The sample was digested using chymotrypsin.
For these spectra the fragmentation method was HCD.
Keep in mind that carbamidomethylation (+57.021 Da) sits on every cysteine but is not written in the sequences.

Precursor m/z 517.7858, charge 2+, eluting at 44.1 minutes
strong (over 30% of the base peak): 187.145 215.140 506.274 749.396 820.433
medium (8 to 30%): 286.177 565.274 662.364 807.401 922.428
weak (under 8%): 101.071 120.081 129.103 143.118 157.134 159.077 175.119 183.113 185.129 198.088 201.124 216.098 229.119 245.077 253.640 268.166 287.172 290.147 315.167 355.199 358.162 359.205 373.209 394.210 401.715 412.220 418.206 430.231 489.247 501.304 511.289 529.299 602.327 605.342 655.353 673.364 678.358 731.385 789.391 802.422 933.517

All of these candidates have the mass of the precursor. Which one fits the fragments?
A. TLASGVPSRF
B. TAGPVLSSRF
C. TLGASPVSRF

A, TLASGVPSRF. In terms of matched b and y ions, the counts are 11 for A, 1 for B and 5 for C.

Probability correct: 99%
Fragment annotation: 506.274 (y4); 605.342 (y5 +V); 662.364 (y6 +G); 749.396 (y7 +S); 820.433 (y8 +A); 933.517 (y9 +L); 215.140 (b2 +TL); 286.177 (b3 +A); 373.209 (b4 +S); 430.231 (b5 +G); 529.299 (b6 +V); 489.247 (y4-NH3); 731.385 (y7-H2O); 802.422 (y8-H2O); 401.715 (y8-H2O^2+); 268.166 (b3-H2O); 355.199 (b4-H2O); 412.220 (b5-H2O); 511.289 (b6-H2O); 187.145 (a2); 501.304 (a6); 157.134 (internal-LA-CO); 159.077 (internal-AS); 185.129 (internal-LA); 198.088 (internal-ASG-H2O); 216.098 (internal-ASG); 315.167 (internal-ASGV); 120.081 (immonium F)